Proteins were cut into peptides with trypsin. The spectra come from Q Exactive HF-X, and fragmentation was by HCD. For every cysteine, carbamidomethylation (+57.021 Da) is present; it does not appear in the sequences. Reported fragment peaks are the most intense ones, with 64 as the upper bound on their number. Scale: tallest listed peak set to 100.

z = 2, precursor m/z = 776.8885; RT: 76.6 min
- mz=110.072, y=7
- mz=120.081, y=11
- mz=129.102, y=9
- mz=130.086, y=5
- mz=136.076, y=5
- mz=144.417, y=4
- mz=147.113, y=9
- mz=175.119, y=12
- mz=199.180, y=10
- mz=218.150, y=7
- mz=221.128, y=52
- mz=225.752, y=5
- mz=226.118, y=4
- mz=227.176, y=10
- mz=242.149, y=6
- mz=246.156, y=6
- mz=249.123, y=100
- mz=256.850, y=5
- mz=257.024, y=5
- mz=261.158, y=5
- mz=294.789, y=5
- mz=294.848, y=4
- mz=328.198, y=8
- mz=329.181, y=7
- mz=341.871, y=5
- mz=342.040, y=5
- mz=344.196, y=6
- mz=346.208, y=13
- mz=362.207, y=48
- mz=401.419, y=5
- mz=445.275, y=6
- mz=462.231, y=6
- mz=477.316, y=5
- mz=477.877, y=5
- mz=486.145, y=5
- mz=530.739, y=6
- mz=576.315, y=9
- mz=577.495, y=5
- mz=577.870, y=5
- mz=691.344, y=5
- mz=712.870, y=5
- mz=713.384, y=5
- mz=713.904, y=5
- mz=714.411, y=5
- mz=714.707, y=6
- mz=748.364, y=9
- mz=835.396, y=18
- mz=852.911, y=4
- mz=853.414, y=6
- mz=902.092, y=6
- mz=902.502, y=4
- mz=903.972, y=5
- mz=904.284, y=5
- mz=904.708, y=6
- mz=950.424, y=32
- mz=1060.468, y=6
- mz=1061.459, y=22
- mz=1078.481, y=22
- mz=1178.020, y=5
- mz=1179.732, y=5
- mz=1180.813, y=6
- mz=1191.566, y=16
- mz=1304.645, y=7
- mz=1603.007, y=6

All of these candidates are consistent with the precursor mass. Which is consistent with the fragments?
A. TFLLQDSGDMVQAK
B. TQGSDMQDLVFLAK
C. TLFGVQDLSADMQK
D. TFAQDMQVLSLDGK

Pick A, TFLLQDSGDMVQAK.

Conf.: almost certain, 99%
Peak annotations:
- y(1), 147.113
- y(2), 218.150
- y(3), 346.208
- y(4), 445.275
- y(5), 576.315
- y(6), 691.344
- y(7), 748.364
- y(8), 835.396
- y(9), 950.424
- y(10), 1078.481
- y(11), 1191.566
- y(12), 1304.645
- b(2), 249.123
- b(3), 362.207
- y(1)-H2O, 129.102
- y(1)-NH3, 130.086
- y(3)-H2O, 328.198
- y(3)-NH3, 329.181
- y(10)-H2O, 1060.468
- y(10)-NH3, 1061.459
- y(10)-H2O++, 530.739
- b(3)-H2O, 344.196
- a(2), 221.128
- int(LL-CO), 199.180
- int(LL), 227.176
- int(LQ), 242.149
- int(FL), 261.158
- F immonium, 120.081